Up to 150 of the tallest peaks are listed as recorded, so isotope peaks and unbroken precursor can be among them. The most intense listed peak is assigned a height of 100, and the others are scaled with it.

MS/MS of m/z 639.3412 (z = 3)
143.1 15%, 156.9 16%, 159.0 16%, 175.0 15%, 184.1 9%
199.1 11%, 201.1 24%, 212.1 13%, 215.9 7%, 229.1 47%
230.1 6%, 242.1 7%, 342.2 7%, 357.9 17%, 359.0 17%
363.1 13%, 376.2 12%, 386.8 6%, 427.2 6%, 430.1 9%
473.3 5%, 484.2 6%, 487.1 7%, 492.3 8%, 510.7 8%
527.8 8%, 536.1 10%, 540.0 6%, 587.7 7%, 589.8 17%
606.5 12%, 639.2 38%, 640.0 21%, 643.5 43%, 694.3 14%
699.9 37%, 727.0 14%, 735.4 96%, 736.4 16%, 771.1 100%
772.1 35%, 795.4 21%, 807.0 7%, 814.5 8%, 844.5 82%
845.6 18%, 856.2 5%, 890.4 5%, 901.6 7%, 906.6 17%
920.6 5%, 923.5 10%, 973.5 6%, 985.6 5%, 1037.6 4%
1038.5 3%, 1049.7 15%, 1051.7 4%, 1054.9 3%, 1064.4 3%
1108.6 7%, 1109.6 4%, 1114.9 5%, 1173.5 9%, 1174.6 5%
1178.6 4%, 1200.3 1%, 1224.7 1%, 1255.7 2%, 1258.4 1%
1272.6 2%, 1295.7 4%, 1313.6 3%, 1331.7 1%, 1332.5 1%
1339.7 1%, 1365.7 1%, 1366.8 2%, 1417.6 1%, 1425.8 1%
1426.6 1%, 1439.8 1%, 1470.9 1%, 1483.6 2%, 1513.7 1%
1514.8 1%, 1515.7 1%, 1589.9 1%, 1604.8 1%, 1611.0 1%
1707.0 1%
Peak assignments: 175.0 = y1, 201.1 = a2, 212.1 = b2-17, 229.1 = b2, 357.9 = y6(2+) or y9(3+), 359.0 = b3-17, 376.2 = b3, 430.1 = b4-17, 487.1 = y4, 536.1 = y9(2+), 643.5 = y11(2+), 699.9 = y12(2+), 735.4 = y13(2+), 771.1 = y14(2+), 844.5 = y15(2+), 901.6 = y16(2+)
Possible sequences:
* NNFAALTNLQDRAPSKR | confident, 99%
Modifications: none | Monoisotopic mass: 1915.0024 Da | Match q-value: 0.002 | From protein: 3',5'-cyclic-AMP phosphodiesterase 4D (Pde4d, Q01063) | Protein's organism: Mus musculus | Observed mass: 1915.002 Da | Stretches of unproven order: T7-N8, L9-A13, P14-K16

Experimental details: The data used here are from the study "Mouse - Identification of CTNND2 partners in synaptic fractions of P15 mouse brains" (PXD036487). Organism: Mus musculus. Protein cleavage by trypsin. Spectra were recorded on Orbitrap Fusion using HCD fragmentation. Fragment tolerance: 0.5 m/z.